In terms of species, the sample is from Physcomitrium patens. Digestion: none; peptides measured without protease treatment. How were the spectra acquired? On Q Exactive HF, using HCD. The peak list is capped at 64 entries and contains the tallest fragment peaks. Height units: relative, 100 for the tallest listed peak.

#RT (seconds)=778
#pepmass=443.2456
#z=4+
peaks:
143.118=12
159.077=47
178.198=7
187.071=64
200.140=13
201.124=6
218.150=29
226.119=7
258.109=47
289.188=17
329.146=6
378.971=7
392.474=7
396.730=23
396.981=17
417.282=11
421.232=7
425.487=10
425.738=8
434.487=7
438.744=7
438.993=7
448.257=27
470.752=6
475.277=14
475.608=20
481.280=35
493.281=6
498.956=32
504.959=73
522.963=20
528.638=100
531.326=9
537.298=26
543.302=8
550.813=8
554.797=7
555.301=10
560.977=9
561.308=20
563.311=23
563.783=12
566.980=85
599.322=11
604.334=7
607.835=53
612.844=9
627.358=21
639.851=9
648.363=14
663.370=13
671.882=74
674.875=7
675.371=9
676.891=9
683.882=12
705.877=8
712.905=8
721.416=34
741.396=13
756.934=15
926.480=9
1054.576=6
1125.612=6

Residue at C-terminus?
Alanine (A)

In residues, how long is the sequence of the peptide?
Length: 17 residues.

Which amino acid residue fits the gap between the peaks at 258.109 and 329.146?
Taking the difference yields 71.037, in agreement with alanine (A), residue mass 71.037.

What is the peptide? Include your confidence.
ADAAVKNARDNLNKAKA [99%]

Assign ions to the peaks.
218.150  y2
289.188  y3
417.282  y4
531.326  y5
550.813  y10^2
607.835  y11^2
671.882  y12^2
448.257  y12^3
721.416  y13^2
481.280  y13^3
756.934  y14^2
504.959  y14^3
378.971  y14^4
528.638  y15^3
396.730  y15^4
566.980  y16^3
425.487  y16^4
187.071  b2
258.109  b3
329.146  b4
741.396  b8
563.783  b11^2
560.977  b16^3
200.140  y2-H2O
201.124  y2-NH3
599.322  y11-NH3^2
663.370  y12-NH3^2
712.905  y13-NH3^2
159.077  a2
438.744  precursor-H2O^4
438.993  precursor-NH3^4
396.981  y15^4 iso1
425.738  y16^4 iso1